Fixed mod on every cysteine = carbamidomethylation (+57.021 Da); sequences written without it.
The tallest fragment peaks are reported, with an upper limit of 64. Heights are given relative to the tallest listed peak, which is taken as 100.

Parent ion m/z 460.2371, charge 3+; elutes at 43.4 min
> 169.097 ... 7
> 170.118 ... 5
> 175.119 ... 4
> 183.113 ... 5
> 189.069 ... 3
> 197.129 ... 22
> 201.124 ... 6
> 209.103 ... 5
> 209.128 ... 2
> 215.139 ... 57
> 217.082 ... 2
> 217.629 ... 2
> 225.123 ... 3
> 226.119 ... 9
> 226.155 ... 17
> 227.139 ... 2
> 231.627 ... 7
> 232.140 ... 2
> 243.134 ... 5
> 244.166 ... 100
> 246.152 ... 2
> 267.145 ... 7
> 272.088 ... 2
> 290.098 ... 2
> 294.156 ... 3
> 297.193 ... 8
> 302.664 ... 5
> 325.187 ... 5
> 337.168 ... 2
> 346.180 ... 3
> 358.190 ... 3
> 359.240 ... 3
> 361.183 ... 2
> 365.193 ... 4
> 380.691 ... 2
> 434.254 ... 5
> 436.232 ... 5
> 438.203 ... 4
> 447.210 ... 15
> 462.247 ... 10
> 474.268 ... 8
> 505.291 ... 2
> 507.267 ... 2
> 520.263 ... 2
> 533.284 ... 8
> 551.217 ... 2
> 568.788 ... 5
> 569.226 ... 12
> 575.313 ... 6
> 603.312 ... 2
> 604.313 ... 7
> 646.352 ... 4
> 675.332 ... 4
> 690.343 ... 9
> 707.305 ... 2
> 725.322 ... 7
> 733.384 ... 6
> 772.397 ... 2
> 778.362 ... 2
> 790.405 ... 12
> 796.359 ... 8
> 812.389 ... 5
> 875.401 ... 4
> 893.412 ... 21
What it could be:
#1 EIPAGVHAASSDPK (prob. 0.90)
Error: +0.5 ppm
Matched intensity: 49%
Backbone bonds with an ion: 5 of 13
Observed mass: 1377.689 Da
Stretches of unproven order: E1-I2, A4-V6, A8-D12, P13-K14
Peak annotations: {"y2 +PK": 244.166, "y7": 675.332, "y8 +H": 812.389, "y11 2+ +AGV": 520.263, "y12 2+ +P": 568.788, "b2 +EI": 243.134, "y2-H2O": 226.155, "y2-NH3": 227.139, "b2-H2O": 225.123, "a2": 215.139, "PAG internal": 226.119, "SSD-H2O internal": 272.088, "SSD internal": 290.098, "GVH internal": 294.156, "PAGV internal": 325.187, "AGVH internal": 365.193, "PAGVH internal": 462.247, "PAGVHA internal": 533.284}

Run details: Organisms in this study: Alteromonas macleodii and Ruegeria pomeroyi DSS-3. Conditions of this sample: strain: DSS-3; material: cells; medium: acetate. The protein sample was treated with trypsin for digestion. Which instrument? Orbitrap Fusion.